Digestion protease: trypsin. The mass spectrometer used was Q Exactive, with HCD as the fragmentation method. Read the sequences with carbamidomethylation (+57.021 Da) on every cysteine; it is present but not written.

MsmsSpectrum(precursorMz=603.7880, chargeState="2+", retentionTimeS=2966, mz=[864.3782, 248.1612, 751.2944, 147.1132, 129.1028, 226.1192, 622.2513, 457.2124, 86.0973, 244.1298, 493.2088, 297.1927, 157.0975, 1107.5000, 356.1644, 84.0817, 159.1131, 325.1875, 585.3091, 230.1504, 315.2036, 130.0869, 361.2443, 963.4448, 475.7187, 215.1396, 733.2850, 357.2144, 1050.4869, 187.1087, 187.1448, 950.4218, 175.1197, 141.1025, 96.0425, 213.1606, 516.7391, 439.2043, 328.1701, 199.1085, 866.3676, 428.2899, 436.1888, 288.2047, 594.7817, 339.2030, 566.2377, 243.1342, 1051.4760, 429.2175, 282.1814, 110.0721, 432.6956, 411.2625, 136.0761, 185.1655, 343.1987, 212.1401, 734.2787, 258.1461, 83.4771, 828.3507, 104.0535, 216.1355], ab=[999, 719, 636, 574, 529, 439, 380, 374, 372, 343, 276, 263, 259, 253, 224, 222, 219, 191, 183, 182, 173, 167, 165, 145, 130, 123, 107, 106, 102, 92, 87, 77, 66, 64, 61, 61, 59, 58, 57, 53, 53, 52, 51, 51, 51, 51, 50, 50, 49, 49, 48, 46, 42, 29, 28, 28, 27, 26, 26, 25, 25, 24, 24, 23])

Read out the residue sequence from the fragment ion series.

Precursor m/z 603.7880 at 2+ works out to 1205.561 Da neutral mass.

Here is the y series, read from the C-terminus and starting from water plus a proton (19.018):
y1 147.1132: +128.0954 = K
y3 436.1888: +289.0756 = a gap that may be C(+57.02) + E (this step gives no order)
y4 493.2088: +57.0200 = G
y5 622.2513: +129.0425 = E
y6 751.2944: +129.0431 = possibly E
y7 864.3782: +113.0838 = L/I
y8 963.4448: +99.0666 = V
y9 1050.4869: +87.0421 = S
y10 1107.5000: +57.0131 = G
From the final y ion to the whole peptide (MH+): 99.07 = V

The b series goes from the N-terminus, and its starting value is a proton (1.007):
b? 157.0975: +156.0902 = a gap that may be R, or G + V (this step gives no order)
b? 244.1298: +87.0323 = S
b? 343.1987: +99.0689 = V

So far the sequence reads VGSVL[129.0431 Da]EG[289.0756 Da]K, with masses in place of the unread parts. I and L are not distinguished.

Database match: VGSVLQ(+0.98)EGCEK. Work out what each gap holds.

Q(+0.98) weighs 129.043, for the gap of 129.0431.
C(+57.02)E weighs 289.073, for the gap of 289.0756.
Total: 1205.560 Da calculated, 1205.561 Da from the precursor.

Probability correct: 99%
Fragment assignments: {"864.3782": "y7", "751.2944": "y6", "147.1132": "y1", "129.1028": "a2", "226.1192": "b3-18", "622.2513": "y5", "86.0973": "imm L/I", "244.1298": "b3", "493.2088": "y4", "157.0975": "b2", "1107.5000": "y10", "84.0817": "imm K-17", "159.1131": "int. SV-28", "325.1875": "b4-18", "315.2036": "a4", "130.0869": "y1-17", "963.4448": "y8", "215.1396": "int. LQ(+0.98)-28", "733.2850": "y6-18", "357.2144": "int. GSVL", "1050.4869": "y9", "187.1087": "int. SV", "213.1606": "int. VL", "516.7391": "y9-18^2", "436.1888": "y3", "594.7817": "p-18^2", "243.1342": "int. LQ(+0.98)", "432.6956": "y7^2", "185.1655": "int. VL-28", "343.1987": "b4", "258.1461": "y2-18", "216.1355": "a3"}